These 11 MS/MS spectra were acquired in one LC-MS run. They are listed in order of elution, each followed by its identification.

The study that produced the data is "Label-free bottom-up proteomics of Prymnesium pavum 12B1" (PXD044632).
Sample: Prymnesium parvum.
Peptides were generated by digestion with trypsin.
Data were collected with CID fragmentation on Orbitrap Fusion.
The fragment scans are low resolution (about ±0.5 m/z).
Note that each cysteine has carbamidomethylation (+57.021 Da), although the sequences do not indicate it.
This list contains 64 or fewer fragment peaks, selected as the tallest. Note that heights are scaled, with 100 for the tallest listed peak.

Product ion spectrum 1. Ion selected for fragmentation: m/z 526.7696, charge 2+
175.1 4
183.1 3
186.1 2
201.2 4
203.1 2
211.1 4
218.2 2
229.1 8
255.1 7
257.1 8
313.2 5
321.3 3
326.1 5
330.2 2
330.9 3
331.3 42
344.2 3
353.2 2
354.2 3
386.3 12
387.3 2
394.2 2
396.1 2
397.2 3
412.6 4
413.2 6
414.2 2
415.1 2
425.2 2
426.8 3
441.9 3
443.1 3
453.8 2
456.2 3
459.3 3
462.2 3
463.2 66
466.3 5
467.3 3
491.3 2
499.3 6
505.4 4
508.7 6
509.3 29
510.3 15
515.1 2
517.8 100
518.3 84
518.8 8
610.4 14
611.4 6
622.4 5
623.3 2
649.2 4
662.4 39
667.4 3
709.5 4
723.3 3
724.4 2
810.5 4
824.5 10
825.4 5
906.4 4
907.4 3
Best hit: EVDVSHPAAK
Assignment confidence: 99%
PTMs: none
Error: -4.9 ppm
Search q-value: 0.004
Protein: T-complex protein 1 subunit gamma (AB1Y20_007381, A0AB34IXD6)
Position in protein: 71-80
Organism: Prymnesium parvum
Precursor neutral mass: 1051.525 Da
Order taken from the database: E1-V2, S5-H6, P7-A8, A9-K10
What each peak is:
175.1 4 unassigned
183.1 3 unassigned
186.1 2 unassigned
201.2 4 unassigned
203.1 2 unassigned
211.1 4 b2-H2O+
218.2 2 y2+
229.1 8 b2+
255.1 7 unassigned
257.1 8 unassigned
313.2 5 unassigned
321.3 3 unassigned
326.1 5 b3-H2O+
330.2 2 unassigned
330.9 3 unassigned
331.3 42 unassigned
344.2 3 b3+
353.2 2 unassigned
354.2 3 unassigned
386.3 12 y4+
387.3 2 y4+ isotope
394.2 2 unassigned
396.1 2 unassigned
397.2 3 unassigned
412.6 4 unassigned
413.2 6 unassigned
414.2 2 unassigned
415.1 2 unassigned
425.2 2 b4-H2O+
426.8 3 unassigned
441.9 3 unassigned
443.1 3 unassigned
453.8 2 unassigned
456.2 3 unassigned
459.3 3 unassigned
462.2 3 unassigned
463.2 66 unassigned
466.3 5 unassigned
467.3 3 unassigned
491.3 2 unassigned
499.3 6 unassigned
505.4 4 unassigned
508.7 6 unassigned
509.3 29 unassigned
510.3 15 unassigned
515.1 2 unassigned
517.8 100 precursor-H2O++
518.3 84 unassigned
518.8 8 unassigned
610.4 14 y6+
611.4 6 y6+ isotope
622.4 5 unassigned
623.3 2 unassigned
649.2 4 b6-H2O+
662.4 39 unassigned
667.4 3 b6+
709.5 4 y7+
723.3 3 unassigned
724.4 2 unassigned
810.5 4 unassigned
824.5 10 y8+
825.4 5 y8+ isotope
906.4 4 unassigned
907.4 3 unassigned

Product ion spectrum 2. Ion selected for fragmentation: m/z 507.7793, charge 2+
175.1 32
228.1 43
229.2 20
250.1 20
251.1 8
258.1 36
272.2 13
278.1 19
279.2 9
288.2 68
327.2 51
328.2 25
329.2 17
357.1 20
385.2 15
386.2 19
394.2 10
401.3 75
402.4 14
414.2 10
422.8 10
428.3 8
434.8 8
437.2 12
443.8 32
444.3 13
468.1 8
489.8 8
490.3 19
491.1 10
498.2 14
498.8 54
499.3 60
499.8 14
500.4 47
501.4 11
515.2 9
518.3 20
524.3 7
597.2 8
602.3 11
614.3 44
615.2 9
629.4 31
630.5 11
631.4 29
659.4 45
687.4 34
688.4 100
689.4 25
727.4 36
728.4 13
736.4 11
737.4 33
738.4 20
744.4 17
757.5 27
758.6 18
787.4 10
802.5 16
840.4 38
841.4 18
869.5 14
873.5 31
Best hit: GAEQEVILR
Assignment confidence: 99%
PTMs: none
Error: -6.4 ppm
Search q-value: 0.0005
Protein: NAD(P)-binding domain-containing protein (AB1Y20_014937, A0AB34JZ81)
Position in protein: 284-292
Organism: Prymnesium parvum
Precursor neutral mass: 1013.544 Da
Order taken from the database: G1-A2
What each peak is:
175.1 32 y1+
228.1 43 unassigned
229.2 20 unassigned
250.1 20 unassigned
251.1 8 unassigned
258.1 36 b3+
272.2 13 unassigned
278.1 19 unassigned
279.2 9 unassigned
288.2 68 y2+
327.2 51 unassigned
328.2 25 unassigned
329.2 17 unassigned
357.1 20 unassigned
385.2 15 unassigned
386.2 19 b4+
394.2 10 unassigned
401.3 75 y3+
402.4 14 y3+ isotope
414.2 10 unassigned
422.8 10 unassigned
428.3 8 unassigned
434.8 8 unassigned
437.2 12 unassigned
443.8 32 y7++
444.3 13 unassigned
468.1 8 unassigned
489.8 8 unassigned
490.3 19 unassigned
491.1 10 unassigned
498.2 14 b5-NH3+
498.8 54 precursor-H2O++
499.3 60 unassigned
499.8 14 unassigned
500.4 47 y4+
501.4 11 y4+ isotope
515.2 9 b5+
518.3 20 unassigned
524.3 7 unassigned
597.2 8 b6-NH3+
602.3 11 unassigned
614.3 44 b6+
615.2 9 b6+ isotope
629.4 31 y5+
630.5 11 y5+ isotope
631.4 29 unassigned
659.4 45 unassigned
687.4 34 unassigned
688.4 100 unassigned
689.4 25 unassigned
727.4 36 b7+
728.4 13 b7+ isotope
736.4 11 unassigned
737.4 33 unassigned
738.4 20 unassigned
744.4 17 unassigned
757.5 27 y6+
758.6 18 unassigned
787.4 10 unassigned
802.5 16 unassigned
840.4 38 b8+
841.4 18 b8+ isotope
869.5 14 y7-NH3+
873.5 31 unassigned

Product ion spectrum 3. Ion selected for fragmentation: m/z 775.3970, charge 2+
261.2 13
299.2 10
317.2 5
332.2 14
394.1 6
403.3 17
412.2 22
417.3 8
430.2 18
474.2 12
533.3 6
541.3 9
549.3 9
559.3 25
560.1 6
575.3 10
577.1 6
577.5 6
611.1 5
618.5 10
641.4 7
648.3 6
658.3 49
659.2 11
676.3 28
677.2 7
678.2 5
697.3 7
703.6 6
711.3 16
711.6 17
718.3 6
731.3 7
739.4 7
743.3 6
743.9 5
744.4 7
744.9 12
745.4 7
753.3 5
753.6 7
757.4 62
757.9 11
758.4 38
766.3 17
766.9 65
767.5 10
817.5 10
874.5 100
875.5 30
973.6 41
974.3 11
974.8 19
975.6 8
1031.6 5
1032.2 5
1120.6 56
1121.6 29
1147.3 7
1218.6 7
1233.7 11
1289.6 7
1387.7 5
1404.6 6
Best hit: TGGTIFVGNQTAAANK
Assignment confidence: 99%
PTMs: none
Error: -6.6 ppm
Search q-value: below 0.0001
Protein: protein-tyrosine-phosphatase (AB1Y20_001723, A0AB34KBN8)
Position in protein: 43-58
Organism: Prymnesium parvum
Precursor neutral mass: 1548.779 Da
Order taken from the database: T1-T4, N9-Q10, N15-K16
What each peak is:
261.2 13 y2+
299.2 10 b4-H2O+
317.2 5 b4+
332.2 14 y3+
394.1 6 unassigned
403.3 17 y4+
412.2 22 b5-H2O+
417.3 8 unassigned
430.2 18 b5+
474.2 12 y5+
533.3 6 unassigned
541.3 9 unassigned
549.3 9 a6+
559.3 25 b6-H2O+
560.1 6 b6-H2O+ isotope
575.3 10 y6+
577.1 6 unassigned
577.5 6 unassigned
611.1 5 unassigned
618.5 10 unassigned
641.4 7 unassigned
648.3 6 a7+
658.3 49 b7-H2O+
659.2 11 b7-H2O+ isotope
676.3 28 b7+
677.2 7 b7+ isotope
678.2 5 unassigned
697.3 7 unassigned
703.6 6 unassigned
711.3 16 unassigned
711.6 17 unassigned
718.3 6 unassigned
731.3 7 unassigned
739.4 7 unassigned
743.3 6 unassigned
743.9 5 unassigned
744.4 7 unassigned
744.9 12 unassigned
745.4 7 unassigned
753.3 5 unassigned
753.6 7 unassigned
757.4 62 unassigned
757.9 11 unassigned
758.4 38 unassigned
766.3 17 unassigned
766.9 65 precursor-H2O++
767.5 10 unassigned
817.5 10 y8+
874.5 100 y9+
875.5 30 y9+ isotope
973.6 41 y10+
974.3 11 unassigned
974.8 19 unassigned
975.6 8 unassigned
1031.6 5 unassigned
1032.2 5 unassigned
1120.6 56 y11+
1121.6 29 y11+ isotope
1147.3 7 unassigned
1218.6 7 b13+
1233.7 11 y12+
1289.6 7 b14+
1387.7 5 unassigned
1404.6 6 unassigned

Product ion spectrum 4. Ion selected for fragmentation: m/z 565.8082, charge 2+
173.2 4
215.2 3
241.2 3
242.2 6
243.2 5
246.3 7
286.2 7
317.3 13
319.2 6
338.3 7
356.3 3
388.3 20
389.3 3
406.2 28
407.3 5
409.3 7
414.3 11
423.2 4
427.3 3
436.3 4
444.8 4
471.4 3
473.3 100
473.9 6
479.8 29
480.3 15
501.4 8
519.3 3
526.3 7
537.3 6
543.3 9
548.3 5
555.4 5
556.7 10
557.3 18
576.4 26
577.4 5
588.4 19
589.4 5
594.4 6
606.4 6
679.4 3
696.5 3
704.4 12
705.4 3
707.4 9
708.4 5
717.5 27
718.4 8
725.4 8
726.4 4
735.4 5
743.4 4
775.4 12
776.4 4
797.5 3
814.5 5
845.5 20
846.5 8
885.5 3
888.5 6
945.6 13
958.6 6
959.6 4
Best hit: TALQESLAAAR
Assignment confidence: 99%
PTMs: none
Error: -6.4 ppm
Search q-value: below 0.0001
Precursor neutral mass: 1129.602 Da
Order taken from the database: T1-A2, A10-R11
What each peak is:
173.2 4 b2+
215.2 3 unassigned
241.2 3 unassigned
242.2 6 unassigned
243.2 5 unassigned
246.3 7 y2+
286.2 7 b3+
317.3 13 y3+
319.2 6 unassigned
338.3 7 unassigned
356.3 3 unassigned
388.3 20 y4+
389.3 3 y4+ isotope
406.2 28 unassigned
407.3 5 unassigned
409.3 7 unassigned
414.3 11 b4+
423.2 4 unassigned
427.3 3 unassigned
436.3 4 unassigned
444.8 4 unassigned
471.4 3 unassigned
473.3 100 unassigned
473.9 6 unassigned
479.8 29 y9++
480.3 15 unassigned
501.4 8 y5+
519.3 3 unassigned
526.3 7 b5-NH3+
537.3 6 unassigned
543.3 9 b5+
548.3 5 unassigned
555.4 5 unassigned
556.7 10 precursor-H2O++
557.3 18 unassigned
576.4 26 unassigned
577.4 5 unassigned
588.4 19 y6+
589.4 5 y6+ isotope
594.4 6 unassigned
606.4 6 unassigned
679.4 3 unassigned
696.5 3 unassigned
704.4 12 unassigned
705.4 3 unassigned
707.4 9 unassigned
708.4 5 unassigned
717.5 27 y7+
718.4 8 y7+ isotope
725.4 8 b7-H2O+
726.4 4 unassigned
735.4 5 unassigned
743.4 4 b7+
775.4 12 unassigned
776.4 4 unassigned
797.5 3 b8-NH3+
814.5 5 b8+
845.5 20 y8+
846.5 8 y8+ isotope
885.5 3 b9+
888.5 6 unassigned
945.6 13 unassigned
958.6 6 y9+
959.6 4 y9+ isotope

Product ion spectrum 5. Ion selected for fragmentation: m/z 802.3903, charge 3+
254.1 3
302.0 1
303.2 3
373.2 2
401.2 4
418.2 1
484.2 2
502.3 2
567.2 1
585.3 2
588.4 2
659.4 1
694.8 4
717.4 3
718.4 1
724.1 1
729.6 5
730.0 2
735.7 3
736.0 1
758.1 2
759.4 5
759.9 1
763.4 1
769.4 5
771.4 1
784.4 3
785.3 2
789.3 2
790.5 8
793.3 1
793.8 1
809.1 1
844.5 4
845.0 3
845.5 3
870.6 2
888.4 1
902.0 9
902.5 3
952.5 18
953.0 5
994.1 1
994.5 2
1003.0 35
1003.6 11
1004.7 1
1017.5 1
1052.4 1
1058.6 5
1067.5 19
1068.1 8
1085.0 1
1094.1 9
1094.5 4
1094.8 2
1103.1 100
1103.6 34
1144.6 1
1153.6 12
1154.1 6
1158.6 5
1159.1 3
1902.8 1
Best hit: VTAETTDAVEATNKEQEAVDGVK
Assignment confidence: 99%
PTMs: none
Error: -4.8 ppm
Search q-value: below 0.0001
Protein: Zn(2)-C6 fungal-type domain-containing protein (AB1Y20_000950, A0AB34K6W8)
Position in protein: 2-24
Organism: Prymnesium parvum
Precursor neutral mass: 2404.149 Da
Order taken from the database: A8-V9, A11-Q16, A18-D20, G21-K23
What each peak is:
254.1 3 b3-H2O+
302.0 1 unassigned
303.2 3 y3+
373.2 2 unassigned
401.2 4 unassigned
418.2 1 unassigned
484.2 2 unassigned
502.3 2 unassigned
567.2 1 unassigned
585.3 2 b6-H2O+
588.4 2 y6+
659.4 1 unassigned
694.8 4 y13++
717.4 3 y7+
718.4 1 unassigned
724.1 1 unassigned
729.6 5 unassigned
730.0 2 unassigned
735.7 3 y21+++
736.0 1 unassigned
758.1 2 unassigned
759.4 5 y14++
759.9 1 unassigned
763.4 1 unassigned
769.4 5 y22+++
771.4 1 unassigned
784.4 3 unassigned
785.3 2 unassigned
789.3 2 unassigned
790.5 8 unassigned
793.3 1 unassigned
793.8 1 unassigned
809.1 1 unassigned
844.5 4 y16++
845.0 3 unassigned
845.5 3 unassigned
870.6 2 unassigned
888.4 1 unassigned
902.0 9 y17++
902.5 3 unassigned
952.5 18 y18++
953.0 5 unassigned
994.1 1 unassigned
994.5 2 unassigned
1003.0 35 y19++
1003.6 11 unassigned
1004.7 1 unassigned
1017.5 1 unassigned
1052.4 1 unassigned
1058.6 5 y20-H2O++
1067.5 19 y20++
1068.1 8 unassigned
1085.0 1 unassigned
1094.1 9 y21-H2O++
1094.5 4 unassigned
1094.8 2 unassigned
1103.1 100 y21++
1103.6 34 unassigned
1144.6 1 unassigned
1153.6 12 y22++
1154.1 6 unassigned
1158.6 5 unassigned
1159.1 3 unassigned
1902.8 1 unassigned

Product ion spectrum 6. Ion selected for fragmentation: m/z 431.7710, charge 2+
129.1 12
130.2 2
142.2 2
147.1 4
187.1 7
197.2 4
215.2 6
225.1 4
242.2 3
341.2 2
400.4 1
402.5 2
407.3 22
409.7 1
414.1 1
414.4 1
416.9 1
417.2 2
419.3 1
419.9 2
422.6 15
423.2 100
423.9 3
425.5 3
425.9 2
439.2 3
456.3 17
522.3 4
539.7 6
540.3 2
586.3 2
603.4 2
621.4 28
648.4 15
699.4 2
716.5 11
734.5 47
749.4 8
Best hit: KLVDFLK
Assignment confidence: 99%
PTMs: none
Error: -5.7 ppm
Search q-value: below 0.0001
Protein: Serine hydroxymethyltransferase (AB1Y20_004229, A0AB34J648)
Position in protein: 442-448
Organism: Prymnesium parvum
Precursor neutral mass: 861.527 Da
Order taken from the database: F5-L6
What each peak is:
129.1 12 y1-H2O+
130.2 2 unassigned
142.2 2 unassigned
147.1 4 y1+
187.1 7 unassigned
197.2 4 unassigned
215.2 6 unassigned
225.1 4 b2-NH3+
242.2 3 unassigned
341.2 2 unassigned
400.4 1 unassigned
402.5 2 unassigned
407.3 22 y3+
409.7 1 unassigned
414.1 1 unassigned
414.4 1 unassigned
416.9 1 unassigned
417.2 2 unassigned
419.3 1 unassigned
419.9 2 unassigned
422.6 15 unassigned
423.2 100 precursor-H2O++
423.9 3 unassigned
425.5 3 unassigned
425.9 2 unassigned
439.2 3 b4-NH3+
456.3 17 b4+
522.3 4 y4+
539.7 6 unassigned
540.3 2 unassigned
586.3 2 b5-NH3+
603.4 2 unassigned
621.4 28 y5+
648.4 15 unassigned
699.4 2 b6-NH3+
716.5 11 b6+
734.5 47 y6+
749.4 8 unassigned

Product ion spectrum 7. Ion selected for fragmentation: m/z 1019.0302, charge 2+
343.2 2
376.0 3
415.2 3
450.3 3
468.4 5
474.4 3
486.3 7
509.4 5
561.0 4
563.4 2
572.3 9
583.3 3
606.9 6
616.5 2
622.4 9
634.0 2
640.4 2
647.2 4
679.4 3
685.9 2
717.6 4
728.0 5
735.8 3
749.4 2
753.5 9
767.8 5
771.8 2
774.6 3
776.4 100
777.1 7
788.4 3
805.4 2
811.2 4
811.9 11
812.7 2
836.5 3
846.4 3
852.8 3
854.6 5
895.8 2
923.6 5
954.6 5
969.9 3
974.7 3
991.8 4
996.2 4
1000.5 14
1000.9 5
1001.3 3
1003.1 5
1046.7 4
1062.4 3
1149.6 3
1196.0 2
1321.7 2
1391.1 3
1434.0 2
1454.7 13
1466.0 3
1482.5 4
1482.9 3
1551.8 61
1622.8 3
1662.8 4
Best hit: SVEVAPPPTISQQQSIAER
Assignment confidence: 90%
PTMs: none
Error: -3.9 ppm
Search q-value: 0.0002
Protein: Digalactosyldiacylglycerol synthase (AB1Y20_010561, A0AB34IRU8)
Position in protein: 572-590
Organism: Prymnesium parvum
Precursor neutral mass: 2036.046 Da
Order taken from the database: S1-V4, P8-I10, S11-I16, A17-R19
What each peak is:
343.2 2 unassigned
376.0 3 unassigned
415.2 3 b4+
450.3 3 unassigned
468.4 5 b5-H2O+
474.4 3 unassigned
486.3 7 b5+
509.4 5 unassigned
561.0 4 unassigned
563.4 2 unassigned
572.3 9 unassigned
583.3 3 b6+
606.9 6 unassigned
616.5 2 unassigned
622.4 9 unassigned
634.0 2 unassigned
640.4 2 unassigned
647.2 4 unassigned
679.4 3 y12++
685.9 2 unassigned
717.6 4 unassigned
728.0 5 y13++
735.8 3 unassigned
749.4 2 a8+
753.5 9 unassigned
767.8 5 unassigned
771.8 2 unassigned
774.6 3 unassigned
776.4 100 y14++
777.1 7 unassigned
788.4 3 unassigned
805.4 2 unassigned
811.2 4 unassigned
811.9 11 y15++
812.7 2 unassigned
836.5 3 unassigned
846.4 3 unassigned
852.8 3 unassigned
854.6 5 unassigned
895.8 2 unassigned
923.6 5 unassigned
954.6 5 unassigned
969.9 3 unassigned
974.7 3 unassigned
991.8 4 unassigned
996.2 4 unassigned
1000.5 14 unassigned
1000.9 5 unassigned
1001.3 3 unassigned
1003.1 5 unassigned
1046.7 4 y9+
1062.4 3 unassigned
1149.6 3 unassigned
1196.0 2 unassigned
1321.7 2 unassigned
1391.1 3 unassigned
1434.0 2 unassigned
1454.7 13 y13+
1466.0 3 unassigned
1482.5 4 unassigned
1482.9 3 unassigned
1551.8 61 y14+
1622.8 3 y15+
1662.8 4 b16+

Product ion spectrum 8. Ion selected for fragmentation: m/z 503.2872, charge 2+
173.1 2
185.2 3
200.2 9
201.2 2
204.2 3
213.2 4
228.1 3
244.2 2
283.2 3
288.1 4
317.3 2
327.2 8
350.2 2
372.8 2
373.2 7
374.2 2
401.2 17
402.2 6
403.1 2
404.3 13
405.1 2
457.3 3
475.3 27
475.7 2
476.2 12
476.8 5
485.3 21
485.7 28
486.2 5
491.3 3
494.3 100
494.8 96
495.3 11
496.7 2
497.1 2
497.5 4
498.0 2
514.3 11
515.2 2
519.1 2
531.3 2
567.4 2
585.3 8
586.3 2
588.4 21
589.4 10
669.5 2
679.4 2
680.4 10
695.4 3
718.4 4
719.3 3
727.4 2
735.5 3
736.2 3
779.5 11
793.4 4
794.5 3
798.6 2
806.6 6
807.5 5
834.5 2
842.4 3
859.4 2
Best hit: QAAFLASLGK
Assignment confidence: 99%
PTMs: none
Error: -5.6 ppm
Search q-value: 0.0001
Protein: Eukaryotic translation initiation factor 5B (AB1Y20_020931, A0AB34JIY8)
Position in protein: 1156-1165
Organism: Prymnesium parvum
Precursor neutral mass: 1004.560 Da
Order taken from the database: Q1-A2, G9-K10
What each peak is:
173.1 2 unassigned
185.2 3 unassigned
200.2 9 b2+
201.2 2 unassigned
204.2 3 y2+
213.2 4 unassigned
228.1 3 unassigned
244.2 2 unassigned
283.2 3 unassigned
288.1 4 unassigned
317.3 2 y3+
327.2 8 unassigned
350.2 2 unassigned
372.8 2 unassigned
373.2 7 unassigned
374.2 2 unassigned
401.2 17 b4-NH3+
402.2 6 b4-NH3+ isotope
403.1 2 unassigned
404.3 13 y4+
405.1 2 y4+ isotope
457.3 3 y5-H2O+
475.3 27 y5+
475.7 2 unassigned
476.2 12 unassigned
476.8 5 unassigned
485.3 21 unassigned
485.7 28 unassigned
486.2 5 unassigned
491.3 3 unassigned
494.3 100 precursor-H2O++
494.8 96 unassigned
495.3 11 unassigned
496.7 2 unassigned
497.1 2 unassigned
497.5 4 unassigned
498.0 2 unassigned
514.3 11 b5-NH3+
515.2 2 b5-NH3+ isotope
519.1 2 unassigned
531.3 2 b5+
567.4 2 unassigned
585.3 8 b6-NH3+
586.3 2 b6-NH3+ isotope
588.4 21 y6+
589.4 10 y6+ isotope
669.5 2 unassigned
679.4 2 unassigned
680.4 10 unassigned
695.4 3 unassigned
718.4 4 unassigned
719.3 3 unassigned
727.4 2 unassigned
735.5 3 y7+
736.2 3 unassigned
779.5 11 unassigned
793.4 4 unassigned
794.5 3 unassigned
798.6 2 unassigned
806.6 6 y8+
807.5 5 unassigned
834.5 2 unassigned
842.4 3 b9-NH3+
859.4 2 unassigned

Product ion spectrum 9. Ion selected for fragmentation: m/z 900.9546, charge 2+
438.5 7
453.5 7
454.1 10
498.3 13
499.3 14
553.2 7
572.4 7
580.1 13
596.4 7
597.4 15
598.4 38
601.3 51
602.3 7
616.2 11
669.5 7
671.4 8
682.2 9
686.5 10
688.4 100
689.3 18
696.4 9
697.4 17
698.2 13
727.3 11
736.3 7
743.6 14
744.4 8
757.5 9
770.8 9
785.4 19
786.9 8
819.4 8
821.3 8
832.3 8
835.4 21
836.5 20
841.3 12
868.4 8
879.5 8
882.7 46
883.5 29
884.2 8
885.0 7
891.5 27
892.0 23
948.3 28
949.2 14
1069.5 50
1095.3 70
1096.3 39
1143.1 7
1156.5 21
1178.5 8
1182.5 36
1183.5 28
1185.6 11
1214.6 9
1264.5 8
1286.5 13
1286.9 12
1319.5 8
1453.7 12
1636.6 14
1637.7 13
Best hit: YPSPSLSPAGLDAAEAVR
Assignment confidence: 90%
PTMs: none
Error: -6.0 ppm
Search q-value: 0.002
Protein: glutathione dehydrogenase (ascorbate) (AB1Y20_014569, A0AB34IDT4)
Position in protein: 93-110
Organism: Prymnesium parvum
Precursor neutral mass: 1799.895 Da
Order taken from the database: P2-S3, P4-L6, P8-D12, A13-R18
What each peak is:
438.5 7 unassigned
453.5 7 unassigned
454.1 10 unassigned
498.3 13 unassigned
499.3 14 unassigned
553.2 7 unassigned
572.4 7 unassigned
580.1 13 unassigned
596.4 7 unassigned
597.4 15 unassigned
598.4 38 y6-H2O+
601.3 51 unassigned
602.3 7 unassigned
616.2 11 y6+
669.5 7 unassigned
671.4 8 unassigned
682.2 9 unassigned
686.5 10 unassigned
688.4 100 unassigned
689.3 18 unassigned
696.4 9 unassigned
697.4 17 unassigned
698.2 13 unassigned
727.3 11 y15++
736.3 7 unassigned
743.6 14 unassigned
744.4 8 unassigned
757.5 9 unassigned
770.8 9 unassigned
785.4 19 unassigned
786.9 8 unassigned
819.4 8 y17++
821.3 8 unassigned
832.3 8 unassigned
835.4 21 unassigned
836.5 20 unassigned
841.3 12 unassigned
868.4 8 unassigned
879.5 8 unassigned
882.7 46 unassigned
883.5 29 unassigned
884.2 8 unassigned
885.0 7 unassigned
891.5 27 unassigned
892.0 23 precursor-H2O++
948.3 28 unassigned
949.2 14 unassigned
1069.5 50 y11+
1095.3 70 unassigned
1096.3 39 unassigned
1143.1 7 unassigned
1156.5 21 y12+
1178.5 8 unassigned
1182.5 36 unassigned
1183.5 28 unassigned
1185.6 11 b12+
1214.6 9 unassigned
1264.5 8 unassigned
1286.5 13 unassigned
1286.9 12 unassigned
1319.5 8 unassigned
1453.7 12 y15+
1636.6 14 unassigned
1637.7 13 unassigned

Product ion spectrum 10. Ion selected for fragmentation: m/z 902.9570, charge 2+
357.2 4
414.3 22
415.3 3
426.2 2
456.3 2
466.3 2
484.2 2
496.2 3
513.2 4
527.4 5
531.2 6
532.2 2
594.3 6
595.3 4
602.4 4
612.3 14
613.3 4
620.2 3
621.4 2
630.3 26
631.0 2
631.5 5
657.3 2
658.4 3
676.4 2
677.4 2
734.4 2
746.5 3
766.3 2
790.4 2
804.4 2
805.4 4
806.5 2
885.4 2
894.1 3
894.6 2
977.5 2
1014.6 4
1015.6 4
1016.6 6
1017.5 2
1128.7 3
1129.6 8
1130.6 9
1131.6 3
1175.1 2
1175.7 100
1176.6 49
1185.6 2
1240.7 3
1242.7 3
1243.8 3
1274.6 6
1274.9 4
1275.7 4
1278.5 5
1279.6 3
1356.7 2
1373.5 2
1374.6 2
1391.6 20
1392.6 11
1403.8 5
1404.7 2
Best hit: SSVQEVPTGDFMLPLGK
Assignment confidence: 99%
PTMs: none
Error: -4.6 ppm
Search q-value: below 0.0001
Protein: 3-methyl-2-oxobutanoate dehydrogenase (2-methylpropanoyl-transferring) (AB1Y20_023731, A0AB34JGP8)
Position in protein: 204-220
Organism: Prymnesium parvum
Precursor neutral mass: 1803.899 Da
Order taken from the database: S1-Q4, P7-T8, P14-K17
What each peak is:
357.2 4 unassigned
414.3 22 y4+
415.3 3 y4+ isotope
426.2 2 unassigned
456.3 2 unassigned
466.3 2 unassigned
484.2 2 unassigned
496.2 3 unassigned
513.2 4 b5-H2O+
527.4 5 y5+
531.2 6 b5+
532.2 2 b5+ isotope
594.3 6 unassigned
595.3 4 unassigned
602.4 4 a6+
612.3 14 b6-H2O+
613.3 4 unassigned
620.2 3 unassigned
621.4 2 unassigned
630.3 26 b6+
631.0 2 unassigned
631.5 5 unassigned
657.3 2 unassigned
658.4 3 y6+
676.4 2 unassigned
677.4 2 unassigned
734.4 2 unassigned
746.5 3 unassigned
766.3 2 unassigned
790.4 2 unassigned
804.4 2 unassigned
805.4 4 y7+
806.5 2 y7+ isotope
885.4 2 b9+
894.1 3 precursor-H2O++
894.6 2 unassigned
977.5 2 y9+
1014.6 4 unassigned
1015.6 4 unassigned
1016.6 6 unassigned
1017.5 2 unassigned
1128.7 3 unassigned
1129.6 8 b11-H2O+
1130.6 9 b11-NH3+
1131.6 3 b11-NH3+ isotope
1175.1 2 unassigned
1175.7 100 y11+
1176.6 49 y11+ isotope
1185.6 2 unassigned
1240.7 3 unassigned
1242.7 3 unassigned
1243.8 3 unassigned
1274.6 6 unassigned
1274.9 4 unassigned
1275.7 4 unassigned
1278.5 5 b12+
1279.6 3 b12+ isotope
1356.7 2 unassigned
1373.5 2 unassigned
1374.6 2 unassigned
1391.6 20 b13+
1392.6 11 b13+ isotope
1403.8 5 y13+
1404.7 2 y13+ isotope

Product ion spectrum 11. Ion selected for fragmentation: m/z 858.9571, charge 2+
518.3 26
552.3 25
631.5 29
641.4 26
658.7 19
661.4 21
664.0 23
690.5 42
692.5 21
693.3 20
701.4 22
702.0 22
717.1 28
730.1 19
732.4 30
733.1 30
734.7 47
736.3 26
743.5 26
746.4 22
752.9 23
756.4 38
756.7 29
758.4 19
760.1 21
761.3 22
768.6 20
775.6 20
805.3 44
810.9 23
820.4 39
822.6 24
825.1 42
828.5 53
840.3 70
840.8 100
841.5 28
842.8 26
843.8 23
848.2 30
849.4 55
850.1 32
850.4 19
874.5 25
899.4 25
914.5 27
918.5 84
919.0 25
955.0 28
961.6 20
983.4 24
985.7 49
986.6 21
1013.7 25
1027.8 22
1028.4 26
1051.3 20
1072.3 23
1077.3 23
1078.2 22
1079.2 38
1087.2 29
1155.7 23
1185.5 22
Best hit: LSFAEIAAASDPIAAAAK
Assignment confidence: 90%
PTMs: none
Error: -5.7 ppm
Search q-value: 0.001
Protein: Chloroplast light harvesting protein (AB1Y20_023209, A0AB34JGA7)
Position in protein: 99-116
Organism: Prymnesium parvum
Precursor neutral mass: 1715.900 Da
Order taken from the database: L1-I6, P12-K18
What each peak is:
518.3 26 unassigned
552.3 25 unassigned
631.5 29 unassigned
641.4 26 y7+
658.7 19 unassigned
661.4 21 b6+
664.0 23 unassigned
690.5 42 unassigned
692.5 21 unassigned
693.3 20 unassigned
701.4 22 unassigned
702.0 22 unassigned
717.1 28 unassigned
730.1 19 unassigned
732.4 30 b7+
733.1 30 unassigned
734.7 47 unassigned
736.3 26 unassigned
743.5 26 unassigned
746.4 22 unassigned
752.9 23 unassigned
756.4 38 y8+
756.7 29 unassigned
758.4 19 unassigned
760.1 21 unassigned
761.3 22 unassigned
768.6 20 unassigned
775.6 20 unassigned
805.3 44 unassigned
810.9 23 unassigned
820.4 39 unassigned
822.6 24 unassigned
825.1 42 unassigned
828.5 53 unassigned
840.3 70 unassigned
840.8 100 unassigned
841.5 28 unassigned
842.8 26 unassigned
843.8 23 unassigned
848.2 30 unassigned
849.4 55 unassigned
850.1 32 precursor-H2O++
850.4 19 unassigned
874.5 25 b9+
899.4 25 unassigned
914.5 27 y10+
918.5 84 unassigned
919.0 25 unassigned
955.0 28 unassigned
961.6 20 b10+
983.4 24 unassigned
985.7 49 y11+
986.6 21 y11+ isotope
1013.7 25 unassigned
1027.8 22 unassigned
1028.4 26 unassigned
1051.3 20 unassigned
1072.3 23 unassigned
1077.3 23 unassigned
1078.2 22 unassigned
1079.2 38 unassigned
1087.2 29 unassigned
1155.7 23 unassigned
1185.5 22 unassigned